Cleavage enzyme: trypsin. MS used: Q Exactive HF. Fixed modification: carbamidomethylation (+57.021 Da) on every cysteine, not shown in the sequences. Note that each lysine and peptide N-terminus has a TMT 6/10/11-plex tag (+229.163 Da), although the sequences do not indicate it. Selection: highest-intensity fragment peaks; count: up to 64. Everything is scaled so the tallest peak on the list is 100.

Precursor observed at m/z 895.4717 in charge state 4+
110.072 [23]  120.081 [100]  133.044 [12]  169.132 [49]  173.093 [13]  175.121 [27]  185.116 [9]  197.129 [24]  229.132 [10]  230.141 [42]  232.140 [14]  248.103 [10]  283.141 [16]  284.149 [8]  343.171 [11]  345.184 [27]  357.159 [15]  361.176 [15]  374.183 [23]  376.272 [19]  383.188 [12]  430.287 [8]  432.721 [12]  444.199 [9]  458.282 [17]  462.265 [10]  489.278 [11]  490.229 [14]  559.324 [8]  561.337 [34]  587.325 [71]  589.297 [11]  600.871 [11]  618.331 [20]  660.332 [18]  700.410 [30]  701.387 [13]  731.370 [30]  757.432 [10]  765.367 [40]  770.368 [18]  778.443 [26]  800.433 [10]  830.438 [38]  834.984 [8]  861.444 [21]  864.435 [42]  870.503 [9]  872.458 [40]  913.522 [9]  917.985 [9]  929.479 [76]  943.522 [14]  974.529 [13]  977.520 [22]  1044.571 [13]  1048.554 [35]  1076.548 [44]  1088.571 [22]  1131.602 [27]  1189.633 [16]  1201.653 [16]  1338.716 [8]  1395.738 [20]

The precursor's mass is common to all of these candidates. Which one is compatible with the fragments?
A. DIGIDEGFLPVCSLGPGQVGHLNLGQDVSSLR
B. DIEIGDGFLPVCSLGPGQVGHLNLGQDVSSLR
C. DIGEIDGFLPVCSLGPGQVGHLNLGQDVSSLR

Option: B; peptide: DIEIGDGFLPVCSLGPGQVGHLNLGQDVSSLR.

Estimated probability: 99%
Fragment ions: 120.08 is immonium F; 929.48 is b(7); 587.33 is b(3); 1076.55 is b(8); 872.46 is b(6); 1048.55 is a(8); 561.34 is y(5); 700.41 is b(4); 175.12 is y(1); 197.13 is int(PV); 110.07 is immonium H; 1088.57 is y(10); 861.44 is y(8); 1395.74 is y(13); 458.28 is b(2); 283.14 is int(PGQ); 1201.65 is y(11); 1189.63 is b(9); 357.16 is int(PVC); 974.53 is y(9); 133.04 is immonium C(cam); 757.43 is b(5); 462.27 is y(4); 1338.72 is y(12); 430.29 is a(2)